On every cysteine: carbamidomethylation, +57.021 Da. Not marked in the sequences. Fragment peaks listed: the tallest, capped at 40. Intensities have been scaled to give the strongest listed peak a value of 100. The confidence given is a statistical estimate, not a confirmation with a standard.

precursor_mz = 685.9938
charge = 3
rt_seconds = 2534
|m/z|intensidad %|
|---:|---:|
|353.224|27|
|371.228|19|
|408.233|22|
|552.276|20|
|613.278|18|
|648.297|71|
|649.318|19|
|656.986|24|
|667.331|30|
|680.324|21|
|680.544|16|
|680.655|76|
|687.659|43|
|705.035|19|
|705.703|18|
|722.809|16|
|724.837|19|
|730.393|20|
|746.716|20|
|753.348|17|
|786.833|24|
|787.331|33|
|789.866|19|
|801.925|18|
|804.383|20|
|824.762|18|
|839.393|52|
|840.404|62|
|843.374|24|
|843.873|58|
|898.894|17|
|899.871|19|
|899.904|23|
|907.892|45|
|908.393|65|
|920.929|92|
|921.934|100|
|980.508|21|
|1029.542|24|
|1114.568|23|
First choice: LKEIEMSEYEHEVYEK (90%)
Mods: none; Formula: C91H138N20O32S; Mass error: +4.3 ppm; Share of listed intensity explained: 33%; Backbone bonds with an ion: 7 of 15; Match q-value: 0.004
Ion assignments: b3-H2O = 353.22; b3 = 371.23; y9^2+ = 613.28; y15^3+ = 648.30; y5-H2O = 649.32; y5 = 667.33; parent-NH3^3+ = 680.32; y12^2+ = 786.83; y12^2+ M+1 = 787.33; y6 = 804.38; y13^2+ = 843.37; y14-H2O^2+ = 898.89; y14^2+ = 907.89; y14^2+ M+1 = 908.39

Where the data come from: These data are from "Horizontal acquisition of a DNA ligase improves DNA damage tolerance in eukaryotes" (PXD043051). Taxon: Adineta vaga. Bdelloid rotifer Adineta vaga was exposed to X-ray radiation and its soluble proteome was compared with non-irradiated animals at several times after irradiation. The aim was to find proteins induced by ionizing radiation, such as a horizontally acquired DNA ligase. Sample conditions: material: whole animal soluble protein extract. The digest was prepared with trypsin. MS used: timsTOF Pro.